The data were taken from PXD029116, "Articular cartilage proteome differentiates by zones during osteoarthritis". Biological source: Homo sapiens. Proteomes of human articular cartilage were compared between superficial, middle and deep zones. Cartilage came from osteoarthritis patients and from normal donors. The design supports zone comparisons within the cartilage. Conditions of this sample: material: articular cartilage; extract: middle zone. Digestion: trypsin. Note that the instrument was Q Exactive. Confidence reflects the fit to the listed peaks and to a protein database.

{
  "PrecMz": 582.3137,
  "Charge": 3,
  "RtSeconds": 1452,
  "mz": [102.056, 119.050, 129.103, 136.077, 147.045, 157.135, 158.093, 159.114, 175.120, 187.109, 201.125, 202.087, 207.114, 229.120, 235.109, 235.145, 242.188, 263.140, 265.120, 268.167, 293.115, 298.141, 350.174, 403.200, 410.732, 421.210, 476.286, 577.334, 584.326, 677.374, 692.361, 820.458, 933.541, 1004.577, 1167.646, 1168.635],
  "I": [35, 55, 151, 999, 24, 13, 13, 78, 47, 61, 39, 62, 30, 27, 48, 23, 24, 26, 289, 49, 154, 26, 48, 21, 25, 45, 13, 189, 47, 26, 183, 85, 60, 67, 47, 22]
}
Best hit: YEVSVYALKDTLTSR
Confidence: 99%
Mods: none
Theoretical neutral mass: 1743.9043 Da
Precursor mass error: +8.6 ppm
Explained intensity: 87%
Cleavages seen: 10 of 14
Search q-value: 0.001
Source protein: Fibronectin (FN1, P02751)
Position in protein: 1879-1893
Precursor neutral mass: 1743.919 Da
Ion assignments: y1 at 175.120, y4 at 476.286, y5 at 577.334, y6 at 692.361, y7 at 820.458, y7++ at 410.732, y8 at 933.541, y9 at 1004.577, y10 at 1167.646, y10++ at 584.326, y12++ at 677.374, b2 at 293.115, y1-NH3 at 158.093, a2 at 265.120, int(VS-CO) at 159.114, int(VS) at 187.109, int(EV-CO) at 201.125, int(YA-CO) at 207.114, int(EV) at 229.120, int(YA) at 235.109, int(VY-CO) at 235.145, int(LK) at 242.188, int(VY) at 263.140, int(SVY) at 350.174, int(SVYA) at 421.210, imm E at 102.056, imm Y at 136.077